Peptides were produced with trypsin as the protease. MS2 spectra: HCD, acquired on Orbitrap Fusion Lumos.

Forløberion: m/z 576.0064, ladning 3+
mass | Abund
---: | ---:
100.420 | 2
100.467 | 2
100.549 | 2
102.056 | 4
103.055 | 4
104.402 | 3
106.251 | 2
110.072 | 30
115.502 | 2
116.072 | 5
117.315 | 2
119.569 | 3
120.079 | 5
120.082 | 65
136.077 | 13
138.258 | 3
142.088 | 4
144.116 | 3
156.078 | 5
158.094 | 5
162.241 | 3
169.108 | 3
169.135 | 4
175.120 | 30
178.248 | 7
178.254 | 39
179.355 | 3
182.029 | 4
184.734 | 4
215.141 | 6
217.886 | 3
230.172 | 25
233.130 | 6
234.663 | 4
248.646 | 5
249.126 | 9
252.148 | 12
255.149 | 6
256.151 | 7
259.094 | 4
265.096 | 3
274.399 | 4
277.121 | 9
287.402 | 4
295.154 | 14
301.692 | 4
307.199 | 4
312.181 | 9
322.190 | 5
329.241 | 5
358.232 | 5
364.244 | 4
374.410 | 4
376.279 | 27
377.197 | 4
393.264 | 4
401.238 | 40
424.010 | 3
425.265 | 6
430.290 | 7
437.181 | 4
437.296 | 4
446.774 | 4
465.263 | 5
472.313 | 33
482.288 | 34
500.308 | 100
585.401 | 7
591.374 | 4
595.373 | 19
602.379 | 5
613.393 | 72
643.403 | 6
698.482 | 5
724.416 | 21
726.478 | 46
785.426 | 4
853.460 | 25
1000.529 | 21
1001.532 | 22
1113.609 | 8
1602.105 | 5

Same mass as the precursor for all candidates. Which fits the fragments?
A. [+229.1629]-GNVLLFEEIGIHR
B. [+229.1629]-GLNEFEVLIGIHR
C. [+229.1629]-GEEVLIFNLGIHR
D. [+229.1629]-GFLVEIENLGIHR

[+229.1629]-GNVLLFEEIGIHR (A).

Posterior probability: 0.99
Fragment assignments:
500.308	b3+
613.393	b4+
120.082	immonium F
726.478	b5+
401.238	b2+
482.288	y4+
472.313	a3+
175.120	y1+
110.072	immonium H
853.460	y7+
230.172	intact tag
1001.532	y8+ 13C
724.416	y6+
1000.529	y8+
595.373	y5+
295.154	y2-NH3+
277.121	FE internal
312.181	y2+
249.126	FE-CO internal
1113.609	y9+
585.401	a4+
425.265	y3+
698.482	a5+
465.263	y4-NH3+
158.094	y1-NH3+
102.056	immonium E
259.094	EE internal